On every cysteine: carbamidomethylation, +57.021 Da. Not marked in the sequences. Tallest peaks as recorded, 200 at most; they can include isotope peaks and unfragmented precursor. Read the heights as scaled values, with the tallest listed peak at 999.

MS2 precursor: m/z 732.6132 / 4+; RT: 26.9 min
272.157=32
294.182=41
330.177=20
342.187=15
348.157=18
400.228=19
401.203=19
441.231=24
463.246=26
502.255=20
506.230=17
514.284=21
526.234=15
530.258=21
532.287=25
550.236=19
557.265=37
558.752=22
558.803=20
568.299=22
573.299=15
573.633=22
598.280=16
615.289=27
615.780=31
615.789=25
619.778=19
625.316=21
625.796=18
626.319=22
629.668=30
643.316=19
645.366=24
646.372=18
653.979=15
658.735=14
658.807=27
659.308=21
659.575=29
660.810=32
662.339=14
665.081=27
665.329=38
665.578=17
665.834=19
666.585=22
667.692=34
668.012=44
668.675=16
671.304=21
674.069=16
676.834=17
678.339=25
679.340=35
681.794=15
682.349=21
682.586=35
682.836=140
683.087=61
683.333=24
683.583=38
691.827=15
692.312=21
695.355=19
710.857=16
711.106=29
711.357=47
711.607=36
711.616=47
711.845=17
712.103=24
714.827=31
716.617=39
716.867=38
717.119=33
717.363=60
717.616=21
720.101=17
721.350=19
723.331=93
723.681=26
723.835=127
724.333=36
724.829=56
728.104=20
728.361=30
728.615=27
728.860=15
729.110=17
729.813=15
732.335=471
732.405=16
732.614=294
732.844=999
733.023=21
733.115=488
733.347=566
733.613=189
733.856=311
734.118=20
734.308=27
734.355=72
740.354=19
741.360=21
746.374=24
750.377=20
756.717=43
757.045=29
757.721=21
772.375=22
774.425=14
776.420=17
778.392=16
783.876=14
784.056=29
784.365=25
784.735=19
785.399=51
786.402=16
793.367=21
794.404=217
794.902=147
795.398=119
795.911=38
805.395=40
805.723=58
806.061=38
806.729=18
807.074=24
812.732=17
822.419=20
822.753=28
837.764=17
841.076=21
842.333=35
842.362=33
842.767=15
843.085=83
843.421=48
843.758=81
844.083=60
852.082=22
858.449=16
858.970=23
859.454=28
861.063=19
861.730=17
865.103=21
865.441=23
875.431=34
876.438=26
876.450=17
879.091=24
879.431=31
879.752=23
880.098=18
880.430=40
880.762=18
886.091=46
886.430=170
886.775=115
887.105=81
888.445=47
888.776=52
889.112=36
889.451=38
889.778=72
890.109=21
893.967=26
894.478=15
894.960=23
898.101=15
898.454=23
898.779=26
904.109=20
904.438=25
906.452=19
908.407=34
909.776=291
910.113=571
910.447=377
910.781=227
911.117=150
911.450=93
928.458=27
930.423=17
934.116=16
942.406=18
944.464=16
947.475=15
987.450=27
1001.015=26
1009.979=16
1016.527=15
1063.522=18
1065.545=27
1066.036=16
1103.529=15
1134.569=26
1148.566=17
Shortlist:
* SLAELM(ox)HEDVAKPEITGSKDDLTHFK (confidence 99%)
Mods: oxidation on M6; Molecular formula: C127H203N33O44S; Error: -5.0 ppm; Matched intensity: 32%; Backbone bonds with an ion: 16 of 25; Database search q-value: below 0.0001; Residues the ladder does not order: M6-H7, D9-V10, P13-E14, I15-S18, T23-H24, F25-K26
Assignments:
272.157 b(3)
294.182 y(2)
401.203 b(4)
441.231 internal PEIT
502.255 y(8)²⁺
514.284 b(5)
532.287 y(4)
643.316 b(6)-H2O
645.366 y(5)
646.372 y(5) iso1
667.692 y(18)³⁺
682.586 y(24)⁴⁺
710.857 y(25)⁴⁺
711.106 y(25)⁴⁺ iso1
711.357 y(25)⁴⁺ iso2
711.607 y(25)⁴⁺ iso3
716.617 p-CH4SO⁴⁺
716.867 p-CH4SO⁴⁺ iso1
717.119 p-CH4SO⁴⁺ iso2
728.104 p-H2O⁴⁺
728.361 p-NH3⁴⁺
728.615 p-NH3⁴⁺ iso1
728.860 p-NH3⁴⁺ iso2
729.110 p-NH3⁴⁺ iso3
732.614 p⁴⁺
783.876 b(14)²⁺
785.399 y(14)-H2O²⁺
794.404 y(14)²⁺
794.902 y(14)²⁺ iso1
795.398 y(14)²⁺ iso2
805.395 y(21)³⁺
805.723 y(21)³⁺ iso1
806.061 y(21)³⁺ iso2
843.085 y(22)³⁺
843.421 y(22)³⁺ iso1
843.758 y(22)³⁺ iso2
858.449 y(15)²⁺
875.431 y(7)
876.438 y(7) iso1
886.091 y(23)³⁺
893.967 y(16)²⁺
909.776 y(24)³⁺
910.113 y(24)³⁺ iso1
910.447 y(24)³⁺ iso2
910.781 y(24)³⁺ iso3
947.475 y(25)³⁺
1001.015 y(18)²⁺
1065.545 y(19)²⁺
Probably mixed in: FSIEGHTDNTGSAK (2+, m/z 732.34): y(5) 463.246, y(8) 793.367, y(9) 930.423, y(10) 987.450

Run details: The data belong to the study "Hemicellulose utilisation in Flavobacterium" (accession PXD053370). Organism(s): Flavobacterium sp. F52. Recorded for this sample: strain: DSM2064 (UW101); material: whole cells; medium: minimal A medium with xyloglucan. Digestion enzyme: trypsin. MS used: Orbitrap Fusion.